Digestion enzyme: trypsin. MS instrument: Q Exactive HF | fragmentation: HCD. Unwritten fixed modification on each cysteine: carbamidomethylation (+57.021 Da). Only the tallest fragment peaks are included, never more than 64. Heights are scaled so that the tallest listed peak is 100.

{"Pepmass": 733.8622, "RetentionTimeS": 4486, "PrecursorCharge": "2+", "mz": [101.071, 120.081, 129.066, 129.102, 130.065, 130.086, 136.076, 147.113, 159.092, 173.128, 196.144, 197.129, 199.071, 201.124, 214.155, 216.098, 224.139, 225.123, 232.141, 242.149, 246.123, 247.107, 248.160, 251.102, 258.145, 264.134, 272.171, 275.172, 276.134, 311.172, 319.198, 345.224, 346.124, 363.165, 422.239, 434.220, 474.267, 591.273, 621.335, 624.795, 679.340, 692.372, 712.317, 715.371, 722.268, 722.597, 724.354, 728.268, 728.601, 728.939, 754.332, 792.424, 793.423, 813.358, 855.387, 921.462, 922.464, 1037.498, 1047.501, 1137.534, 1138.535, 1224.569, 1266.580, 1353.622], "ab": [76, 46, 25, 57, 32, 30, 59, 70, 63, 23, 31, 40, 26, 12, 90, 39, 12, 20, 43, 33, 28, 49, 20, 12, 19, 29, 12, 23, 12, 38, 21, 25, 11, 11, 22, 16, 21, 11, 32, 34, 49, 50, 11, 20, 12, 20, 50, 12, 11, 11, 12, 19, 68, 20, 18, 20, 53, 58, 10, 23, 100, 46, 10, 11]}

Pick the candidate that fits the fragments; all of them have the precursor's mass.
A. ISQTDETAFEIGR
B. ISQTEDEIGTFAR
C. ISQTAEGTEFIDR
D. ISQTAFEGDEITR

A, that is, ISQTDETAFEIGR. Series b and y, matched ions: 11 for A, 6 for B, 6 for C and 5 for D.

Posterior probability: 99%
Fragment matches: 101.071 immonium Q, 120.081 immonium F, 173.128 a2, 201.124 b2, 232.141 y2, 311.172 b3-H2O, 345.224 y3, 346.124 internal TDE, 474.267 y4, 621.335 y5, 624.795 y11-H2O++, 692.372 y6, 793.423 y7, 922.464 y8, 1037.498 y9, 1138.535 y10, 1353.622 y12
Probably co-isolated: QLSSEELEQFQK, 2+, precursor 733.36. Ions: 147.113 y1, 242.149 b2, 275.172 y2, 422.239 y3, 679.340 y5, 792.424 y6, 921.462 y7, 1137.534 y9, 1224.569 y10